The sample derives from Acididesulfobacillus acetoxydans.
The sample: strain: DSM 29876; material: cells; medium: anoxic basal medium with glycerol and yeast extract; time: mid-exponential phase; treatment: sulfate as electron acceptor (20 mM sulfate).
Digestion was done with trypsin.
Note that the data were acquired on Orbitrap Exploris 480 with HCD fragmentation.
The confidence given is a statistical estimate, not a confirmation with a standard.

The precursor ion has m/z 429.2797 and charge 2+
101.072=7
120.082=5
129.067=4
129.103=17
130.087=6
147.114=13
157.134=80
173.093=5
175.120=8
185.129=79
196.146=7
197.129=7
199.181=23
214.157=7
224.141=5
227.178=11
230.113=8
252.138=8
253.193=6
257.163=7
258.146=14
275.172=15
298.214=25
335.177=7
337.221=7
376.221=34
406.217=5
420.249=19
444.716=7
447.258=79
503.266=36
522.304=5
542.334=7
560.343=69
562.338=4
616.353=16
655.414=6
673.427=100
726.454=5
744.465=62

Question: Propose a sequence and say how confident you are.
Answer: LALIATQK (secure, 99%)

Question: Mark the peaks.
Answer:
147.114 y(1)
275.172 y(2)
376.221 y(3)
447.258 y(4)
560.343 y(5)
673.427 y(6)
337.221 y(6)^2
744.465 y(7)
185.129 b(2)
298.214 b(3)
129.103 y(1)-H2O
130.087 y(1)-NH3
257.163 y(2)-H2O
258.146 y(2)-NH3
542.334 y(5)-H2O
655.414 y(6)-H2O
726.454 y(7)-H2O
157.134 a(2)
173.093 internal AT
199.181 internal LI-CO
227.178 internal LI
230.113 internal TQ
101.072 imm. Q